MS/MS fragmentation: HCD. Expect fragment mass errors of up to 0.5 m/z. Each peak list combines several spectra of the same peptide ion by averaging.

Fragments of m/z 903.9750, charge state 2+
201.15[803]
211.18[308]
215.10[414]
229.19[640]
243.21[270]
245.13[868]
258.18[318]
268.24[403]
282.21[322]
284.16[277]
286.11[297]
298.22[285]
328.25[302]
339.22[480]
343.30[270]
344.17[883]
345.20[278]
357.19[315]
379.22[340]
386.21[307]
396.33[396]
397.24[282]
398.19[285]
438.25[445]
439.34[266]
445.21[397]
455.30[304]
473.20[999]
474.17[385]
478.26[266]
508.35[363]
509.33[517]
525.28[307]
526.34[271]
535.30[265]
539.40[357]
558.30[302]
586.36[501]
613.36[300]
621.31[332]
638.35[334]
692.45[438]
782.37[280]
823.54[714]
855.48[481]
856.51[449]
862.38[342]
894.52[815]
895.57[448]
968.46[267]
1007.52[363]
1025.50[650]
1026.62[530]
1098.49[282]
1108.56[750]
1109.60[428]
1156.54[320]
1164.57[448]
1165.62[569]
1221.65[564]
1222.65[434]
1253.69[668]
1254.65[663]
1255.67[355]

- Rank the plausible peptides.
  DLDEIITIAGQEL(+6.02)NEK
Confidence: near certain

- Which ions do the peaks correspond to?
  201.15: a2 | 211.18: b2-H2O | 229.19: b2 | 344.17: b3 | 473.20: b4 | 474.17: b4 iso1 | 509.33: y4 | 586.36: b5 | 638.35: y5 | 782.37: b7-H2O | 823.54: y7 | 894.52: y8 | 895.57: y8 iso1 | 1007.52: y9 | 1108.56: y10 | 1109.60: y10 iso1 | 1221.65: y11 | 1222.65: y11 iso1

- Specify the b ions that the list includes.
  b2, b3, b4 and b5.